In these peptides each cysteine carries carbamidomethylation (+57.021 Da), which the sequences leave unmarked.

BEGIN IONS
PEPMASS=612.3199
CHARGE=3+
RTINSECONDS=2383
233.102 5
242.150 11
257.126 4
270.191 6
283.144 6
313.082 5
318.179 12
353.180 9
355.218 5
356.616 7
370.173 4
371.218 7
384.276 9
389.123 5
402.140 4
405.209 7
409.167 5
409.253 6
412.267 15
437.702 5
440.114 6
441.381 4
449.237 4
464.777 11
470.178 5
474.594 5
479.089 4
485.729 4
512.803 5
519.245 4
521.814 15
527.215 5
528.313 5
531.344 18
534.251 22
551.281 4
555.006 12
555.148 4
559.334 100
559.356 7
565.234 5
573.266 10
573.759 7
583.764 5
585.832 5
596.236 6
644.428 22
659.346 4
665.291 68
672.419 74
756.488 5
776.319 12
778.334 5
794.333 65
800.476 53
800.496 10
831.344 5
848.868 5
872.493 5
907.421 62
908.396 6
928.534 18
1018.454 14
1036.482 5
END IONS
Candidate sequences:
- RLAAFLQQLEMESNGK	99%
PTMs: none; Elemental formula: C79H131N23O25S; Calculated monoisotopic mass: 1833.9407 Da; Precursor error: -1.5 ppm; Cleavages seen: 11 of 15; Source protein: Glucose-6-phosphate isomerase (pgi, B8GY92); Residues: 338-353; Protein's organism: Caulobacter vibrioides
Explained peaks: 318.179 is y_3, 405.209 is y_4, 534.251 is y_5, 665.291 is y_6, 794.333 is y_7, 907.421 is y_8, 270.191 is b_2, 412.267 is b_4, 559.334 is b_5, 672.419 is b_6, 800.476 is b_7, 928.534 is b_8, 464.777 is b_8^2, 585.832 is b_10^2, 776.319 is y_7-H2O, 1018.454 is y_9-NH3, 573.266 is y_10-H2O^2, 573.759 is y_10-NH3^2, 512.803 is b_9-NH3^2, 644.428 is a_6, 242.150 is int(LQ), 257.126 is int(QQ)

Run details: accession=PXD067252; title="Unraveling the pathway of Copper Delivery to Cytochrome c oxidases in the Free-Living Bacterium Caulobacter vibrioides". The origin of the sample is Caulobacter vibrioides NA1000. Recorded for this sample: strain: NA1000; material: whole cells. Cleaved with trypsin. Spectra from timsTOF Pro.